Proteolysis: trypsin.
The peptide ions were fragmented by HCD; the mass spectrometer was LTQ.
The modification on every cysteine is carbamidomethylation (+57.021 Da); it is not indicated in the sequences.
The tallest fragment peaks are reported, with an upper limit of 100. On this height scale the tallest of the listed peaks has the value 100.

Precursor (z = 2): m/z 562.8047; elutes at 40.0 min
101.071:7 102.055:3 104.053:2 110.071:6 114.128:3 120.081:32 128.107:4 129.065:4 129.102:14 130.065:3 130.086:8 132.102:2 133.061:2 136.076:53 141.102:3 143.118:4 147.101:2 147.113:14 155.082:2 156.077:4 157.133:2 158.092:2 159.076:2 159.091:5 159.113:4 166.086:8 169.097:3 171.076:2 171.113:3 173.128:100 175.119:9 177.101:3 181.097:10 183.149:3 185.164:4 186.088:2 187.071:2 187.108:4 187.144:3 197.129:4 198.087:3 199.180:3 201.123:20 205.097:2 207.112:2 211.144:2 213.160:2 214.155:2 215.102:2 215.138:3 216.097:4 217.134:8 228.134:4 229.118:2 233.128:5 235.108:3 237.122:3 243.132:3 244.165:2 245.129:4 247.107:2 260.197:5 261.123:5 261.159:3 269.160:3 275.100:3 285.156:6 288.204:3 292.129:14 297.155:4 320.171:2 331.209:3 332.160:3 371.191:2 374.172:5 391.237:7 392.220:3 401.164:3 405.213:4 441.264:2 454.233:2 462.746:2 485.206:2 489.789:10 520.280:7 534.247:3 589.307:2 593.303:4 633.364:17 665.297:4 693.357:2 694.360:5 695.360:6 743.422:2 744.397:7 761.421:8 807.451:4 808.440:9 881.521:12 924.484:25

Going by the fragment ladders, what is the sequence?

Since the precursor at m/z 562.8047 has charge 2+, its neutral mass is 1123.595 Da.

Starting from water plus a proton (19.018), the y series reads from the C-terminus:
y1 147.113: +128.095 = K
y2 260.197: +113.084 = L/I
y3 391.237: +131.040 = M
y4 520.280: +129.043 = E
y5 633.364: +113.084 = L/I
y6 761.421: +128.057 = Q
y7 924.484: +163.063 = Y
From: last y ion; to: whole peptide (MH+); difference: 200.12 = a mass that would fit L/I + S, or T + V

Combined: [200.12]YQLEMLK. These steps give only the mass of each gap. Mass does not tell L from I, so L stands for either.

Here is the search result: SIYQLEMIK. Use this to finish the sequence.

- SI: calculated 200.116, observed 200.12
Calculated mass 1123.595 Da; observed 1123.595 Da.

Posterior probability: 0.99
Peak annotations:
147.113	y(1)
260.197	y(2)
391.237	y(3)
520.280	y(4)
633.364	y(5)
761.421	y(6)
924.484	y(7)
462.746	y(7)^2
201.123	b(2)
129.102	y(1)-18
130.086	y(1)-17
744.397	y(6)-17
454.233	y(7)-17^2
173.128	a(2)
215.138	int(LE-28)
243.132	int(LE)
292.129	int(YQ)
371.191	int(QLE)
374.172	int(LEM)
405.213	int(IYQ)
101.071	immonium Q
102.055	immonium E
104.053	immonium M
136.076	immonium Y